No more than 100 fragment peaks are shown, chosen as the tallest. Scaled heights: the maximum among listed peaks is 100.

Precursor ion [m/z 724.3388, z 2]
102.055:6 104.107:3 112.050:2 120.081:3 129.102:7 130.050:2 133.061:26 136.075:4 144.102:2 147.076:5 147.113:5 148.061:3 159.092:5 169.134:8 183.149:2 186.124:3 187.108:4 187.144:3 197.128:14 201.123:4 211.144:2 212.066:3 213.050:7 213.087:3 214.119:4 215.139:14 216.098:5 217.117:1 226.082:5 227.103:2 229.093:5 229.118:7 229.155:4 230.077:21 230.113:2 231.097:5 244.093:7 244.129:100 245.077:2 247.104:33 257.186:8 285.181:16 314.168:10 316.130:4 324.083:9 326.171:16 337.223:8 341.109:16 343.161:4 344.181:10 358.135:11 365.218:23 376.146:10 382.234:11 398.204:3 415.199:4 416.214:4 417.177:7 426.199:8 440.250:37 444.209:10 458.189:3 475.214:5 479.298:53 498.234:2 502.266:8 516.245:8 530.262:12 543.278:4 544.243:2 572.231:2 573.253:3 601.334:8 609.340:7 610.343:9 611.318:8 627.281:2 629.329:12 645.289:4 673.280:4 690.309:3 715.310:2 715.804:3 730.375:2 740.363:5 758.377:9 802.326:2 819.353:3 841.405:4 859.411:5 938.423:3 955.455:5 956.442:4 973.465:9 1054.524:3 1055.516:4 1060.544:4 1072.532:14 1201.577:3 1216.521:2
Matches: {"LTEWVETNVENN": "99%"}
Modifications: none | Theoretical neutral mass: 1446.6627 Da | Share of listed intensity explained: 43% | Bonds covered: 10 of 11 | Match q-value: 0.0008 | Precursor neutral mass: 1446.663 Da
Assignments: y1 +N 133.06, y2 +N 247.10, y3 +E 376.15, y4 +V 475.21, y6 +TN 690.31, y7 +E 819.35, b2 +LT 215.14, b3 +E 344.18, b4 +W 530.26, b5 +V 629.33, b6 +E 758.38, b7 +T 859.41, b8 +N 973.47, b9 +V 1072.53, b10 +E 1201.58, y2-H2O 229.09, y2-NH3 230.08, y3-H2O 358.14, y4-NH3 458.19, y5-NH3 572.23, y6-NH3 673.28, y7-NH3 802.33, y10-NH3 1216.52, b2-H2O 197.13, b3-H2O 326.17, b5-H2O 611.32, b6-H2O 740.36, b7-H2O 841.41, b8-H2O 955.46, b8-NH3 956.44, b9-H2O 1054.52, b9-NH3 1055.52, a2 187.14, a4 502.27, a5 601.33, a6 730.38, internal NVE 343.16, internal EWV 415.20, internal TEW 417.18, internal VETN 444.21, internal TEWV 516.25, internal EWVE 544.24, imm E 102.06, imm W 159.09

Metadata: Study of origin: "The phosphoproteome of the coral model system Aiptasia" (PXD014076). The sample is from Exaiptasia diaphana. Phosphoproteomics of the sea anemone Aiptasia comparing aposymbiotic (symbiont-free) and symbiotic anemones. Sample conditions: material: whole anemones; extract: TiO2 phosphopeptide enrichment after high pH fractionation. The protease used was trypsin. Peaks come from MaxQuant's processed lists, in which most multiply charged fragments are given as 1+.